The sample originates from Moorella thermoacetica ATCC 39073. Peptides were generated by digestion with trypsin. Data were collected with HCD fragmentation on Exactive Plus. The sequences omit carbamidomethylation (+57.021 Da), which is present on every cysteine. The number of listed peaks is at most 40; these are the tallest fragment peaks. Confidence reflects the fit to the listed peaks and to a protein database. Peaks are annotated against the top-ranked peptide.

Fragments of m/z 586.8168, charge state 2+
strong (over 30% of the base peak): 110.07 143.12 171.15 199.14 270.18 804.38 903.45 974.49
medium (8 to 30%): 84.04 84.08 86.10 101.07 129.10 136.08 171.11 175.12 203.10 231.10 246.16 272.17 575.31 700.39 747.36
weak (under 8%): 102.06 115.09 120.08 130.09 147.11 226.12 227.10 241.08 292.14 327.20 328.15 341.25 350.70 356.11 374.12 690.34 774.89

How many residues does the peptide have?
Residues: 12.

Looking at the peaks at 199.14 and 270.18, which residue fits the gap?
They sit 71.04 apart, and that matches alanine (A) (residue mass 71.04).

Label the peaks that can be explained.
175.12: y1+ +R
246.16: y2+ +A
575.31: y5+ +TVE
690.34: y6+ +D
747.36: y7+ +G
804.38: y8+ +G
903.45: y9+ +V
974.49: y10+ +A
199.14: b2+ +VV
270.18: b3+ +A
171.15: a2+
143.12: internal VA-CO
171.11: internal VA
327.20: internal VAVG
84.04: imm E-H2O
102.06: imm E

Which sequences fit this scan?
VVAVGGDTVEAR (confidence 99%)